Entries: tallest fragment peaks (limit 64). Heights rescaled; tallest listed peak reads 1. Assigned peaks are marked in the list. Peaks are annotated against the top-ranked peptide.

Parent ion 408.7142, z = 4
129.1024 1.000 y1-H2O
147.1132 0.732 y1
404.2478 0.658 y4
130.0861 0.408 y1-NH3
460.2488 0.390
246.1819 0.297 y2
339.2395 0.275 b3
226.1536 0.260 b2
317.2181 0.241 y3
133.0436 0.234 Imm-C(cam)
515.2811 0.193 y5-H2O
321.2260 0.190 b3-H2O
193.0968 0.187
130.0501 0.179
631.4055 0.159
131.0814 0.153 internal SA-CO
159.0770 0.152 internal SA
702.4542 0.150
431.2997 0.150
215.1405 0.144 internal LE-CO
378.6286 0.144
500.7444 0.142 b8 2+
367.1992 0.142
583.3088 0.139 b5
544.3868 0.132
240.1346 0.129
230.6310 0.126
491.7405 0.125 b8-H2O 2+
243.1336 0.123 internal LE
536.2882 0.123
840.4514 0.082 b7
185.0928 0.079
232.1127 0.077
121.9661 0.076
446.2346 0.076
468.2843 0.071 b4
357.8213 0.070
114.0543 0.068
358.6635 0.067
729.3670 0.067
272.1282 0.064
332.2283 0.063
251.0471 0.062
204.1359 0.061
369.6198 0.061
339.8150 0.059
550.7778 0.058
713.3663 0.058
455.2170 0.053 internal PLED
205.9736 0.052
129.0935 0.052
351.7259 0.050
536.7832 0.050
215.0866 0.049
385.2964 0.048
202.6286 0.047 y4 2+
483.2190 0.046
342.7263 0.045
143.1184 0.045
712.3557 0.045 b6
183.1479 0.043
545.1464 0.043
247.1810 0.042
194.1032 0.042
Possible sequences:
  KPLEDEKC(cam)VESAVK: almost certain, 99%
PTMs: carbamidomethylation on C8; Precursor error: +2.5 ppm; Intensity explained: 61%; From protein: Glutathione S-transferase alpha-3 (Gsta3, P04904); Taxon: Rattus norvegicus

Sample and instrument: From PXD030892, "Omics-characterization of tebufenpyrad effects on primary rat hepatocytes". Sample from Rattus norvegicus. The study examines how the pesticide and mitochondrial complex I inhibitor tebufenpyrad affects liver cells using proteomics. Primary rat hepatocytes were exposed for 24 hours to tebufenpyrad or a DMSO solvent control in triplicate, and both cell lysates and culture media (secretome) were analysed. The protease here was trypsin. The experiment used Q Exactive as its mass spectrometer.